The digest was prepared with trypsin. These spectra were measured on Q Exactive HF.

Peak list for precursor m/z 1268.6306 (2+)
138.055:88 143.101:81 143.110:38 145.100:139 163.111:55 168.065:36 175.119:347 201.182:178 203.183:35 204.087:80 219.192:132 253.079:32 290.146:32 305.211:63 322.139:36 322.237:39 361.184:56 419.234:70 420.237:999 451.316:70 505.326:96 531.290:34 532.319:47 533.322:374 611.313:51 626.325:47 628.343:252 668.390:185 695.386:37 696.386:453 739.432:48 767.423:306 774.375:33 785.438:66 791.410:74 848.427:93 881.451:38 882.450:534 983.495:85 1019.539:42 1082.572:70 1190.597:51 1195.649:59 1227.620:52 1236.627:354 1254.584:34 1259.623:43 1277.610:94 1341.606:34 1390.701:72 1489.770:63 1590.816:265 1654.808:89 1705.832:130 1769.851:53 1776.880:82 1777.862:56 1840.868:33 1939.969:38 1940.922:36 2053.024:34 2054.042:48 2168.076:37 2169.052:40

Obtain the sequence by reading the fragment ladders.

Precursor at m/z 1268.6306 and 2+, hence neutral mass 2535.247 Da.

y-ion ladder, read starting at the C-terminus, from H2O plus a proton (19.018):
y1 175.119: +156.101 = R
y2 290.146: +115.027 = D
y3 361.184: +71.038 = A
y5 531.290: +170.106 = maybe A + V, or G + L/I; order not shown
y6 628.343: +97.053 = P
y7 791.410: +163.067 = Y
y ion 1254.584: +463.174 = unidentified residues
y ion 1341.606: +87.022 = S
y ion 1654.808: +313.202 = unidentified residues
y ion 1769.851: +115.043 = maybe D
y ion 1840.868: +71.017 = A
Interval from the last y ion to the full peptide (MH+): 695.39 = unidentified residues

b series read N-terminus first; origin at a proton (1.007):
b1 420.237: +419.230 = D with the terminal +304.21
b2 533.322: +113.085 = L/I
b3 696.386: +163.064 = Y
b4 767.423: +71.037 = A
b5 882.450: +115.027 = maybe D
b6 983.495: +101.045 = T
b7 1082.572: +99.077 = V
b8 1195.649: +113.077 = L/I

Result: [iTRAQ8plex]-DLYA<gap 115.027>TVLS<gap 463.174>YP<gap 170.106>ADR, incomplete where a mass is shown. Mass does not tell L from I, so L stands for either.

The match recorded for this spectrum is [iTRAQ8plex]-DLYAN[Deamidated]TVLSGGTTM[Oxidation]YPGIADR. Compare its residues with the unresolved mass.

115.027 Da is N[Deamidated], whose residues add up to 115.027.
463.174 Da is GGTTM[Oxidation], whose residues add up to 463.174.
170.106 Da is GI, whose residues add up to 170.106.
Whole peptide: calculated 2535.247 Da, measured 2535.247.

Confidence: high
Explained peaks:
* 175.12 = y1
* 290.15 = y2
* 305.21 = whole tag
* 361.18 = y3
* 420.24 = b1
* 505.33 = a2
* 531.29 = y5
* 533.32 = b2
* 611.31 = y6-17
* 628.34 = y6
* 668.39 = a3
* 696.39 = b3
* 739.43 = a4
* 767.42 = b4
* 774.38 = y7-17
* 791.41 = y7
* 882.45 = b5
* 983.50 = b6
* 1082.57 = b7
* 1195.65 = b8
* 1236.63 = p-64^2
* 1254.58 = y12
* 1259.62 = p-18^2
* 1277.61 = y13-64
* 1341.61 = y13
* 1390.70 = y14-64
* 1489.77 = y15-64
* 1590.82 = y16-64
* 1654.81 = y16
* 1705.83 = y17-64
* 1769.85 = y17
* 1776.88 = y18-64
* 1840.87 = y18
* 2053.02 = y20-64
* 2054.04 = y20-64 13C